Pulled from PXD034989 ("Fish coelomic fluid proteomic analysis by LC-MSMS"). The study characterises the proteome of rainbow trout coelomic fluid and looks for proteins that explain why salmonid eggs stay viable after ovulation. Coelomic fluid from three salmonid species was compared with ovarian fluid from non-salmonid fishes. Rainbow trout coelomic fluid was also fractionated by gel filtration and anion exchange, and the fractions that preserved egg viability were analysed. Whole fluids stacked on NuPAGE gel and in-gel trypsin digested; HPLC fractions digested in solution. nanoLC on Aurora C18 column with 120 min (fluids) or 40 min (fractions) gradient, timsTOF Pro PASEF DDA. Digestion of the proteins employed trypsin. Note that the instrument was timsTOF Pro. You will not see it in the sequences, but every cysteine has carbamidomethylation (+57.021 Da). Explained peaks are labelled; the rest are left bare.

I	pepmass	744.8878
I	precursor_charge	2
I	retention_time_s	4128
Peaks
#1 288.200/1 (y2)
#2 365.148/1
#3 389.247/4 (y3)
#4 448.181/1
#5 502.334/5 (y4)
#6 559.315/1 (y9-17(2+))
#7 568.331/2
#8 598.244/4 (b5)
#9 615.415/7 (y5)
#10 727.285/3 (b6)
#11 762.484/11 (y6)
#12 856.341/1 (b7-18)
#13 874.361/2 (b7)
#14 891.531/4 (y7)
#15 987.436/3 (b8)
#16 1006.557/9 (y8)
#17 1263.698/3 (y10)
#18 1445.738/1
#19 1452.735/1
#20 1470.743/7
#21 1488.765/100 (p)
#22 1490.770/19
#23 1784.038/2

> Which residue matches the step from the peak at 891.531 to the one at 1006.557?
Here the gap is 115.026, a match for aspartate (D) with its residue mass of 115.027.

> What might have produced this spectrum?
(pyro)-QNEKDEFLITLR
Posterior probability: 99%